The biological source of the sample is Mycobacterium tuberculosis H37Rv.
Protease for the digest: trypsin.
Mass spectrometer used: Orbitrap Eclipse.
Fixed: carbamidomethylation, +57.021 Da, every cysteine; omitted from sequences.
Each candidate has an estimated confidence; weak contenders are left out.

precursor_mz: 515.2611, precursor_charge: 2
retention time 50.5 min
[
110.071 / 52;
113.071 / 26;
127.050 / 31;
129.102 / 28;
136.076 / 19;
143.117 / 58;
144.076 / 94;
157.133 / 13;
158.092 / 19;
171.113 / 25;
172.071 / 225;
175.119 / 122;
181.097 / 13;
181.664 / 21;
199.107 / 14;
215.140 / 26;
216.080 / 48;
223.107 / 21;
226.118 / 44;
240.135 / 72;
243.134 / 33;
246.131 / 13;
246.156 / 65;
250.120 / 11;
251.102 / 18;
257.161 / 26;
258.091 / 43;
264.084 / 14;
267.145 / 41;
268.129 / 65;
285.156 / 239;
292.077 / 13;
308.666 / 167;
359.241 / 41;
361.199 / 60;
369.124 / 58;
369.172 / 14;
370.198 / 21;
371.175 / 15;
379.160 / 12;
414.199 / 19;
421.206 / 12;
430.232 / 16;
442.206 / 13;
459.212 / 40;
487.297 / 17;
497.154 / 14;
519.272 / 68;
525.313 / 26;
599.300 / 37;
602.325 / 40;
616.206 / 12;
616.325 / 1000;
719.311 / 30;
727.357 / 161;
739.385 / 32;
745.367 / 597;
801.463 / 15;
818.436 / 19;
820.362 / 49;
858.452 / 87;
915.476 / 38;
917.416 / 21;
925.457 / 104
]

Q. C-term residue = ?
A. Arginine (R)

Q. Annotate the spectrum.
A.
  175.119 y(1)
  246.156 y(2)
  359.241 y(3)
  519.272 y(4)
  616.325 y(5)
  308.666 y(5)^2
  745.367 y(6)
  858.452 y(7)
  915.476 y(8)
  172.071 b(2)
  285.156 b(3)
  414.199 b(4)
  158.092 y(1)-NH3
  599.300 y(5)-NH3
  727.357 y(6)-H2O
  267.145 b(3)-H2O
  268.129 b(3)-NH3
  144.076 a(2)
  257.161 a(3)
  143.117 int(GI-CO)
  171.113 int(GI)
  215.140 int(IE-CO)
  243.134 int(IE)
  258.091 int(PC)
  371.175 int(PCI)

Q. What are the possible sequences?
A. NGIEPCIAR - 99%

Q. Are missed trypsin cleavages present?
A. Missed cleavages: none.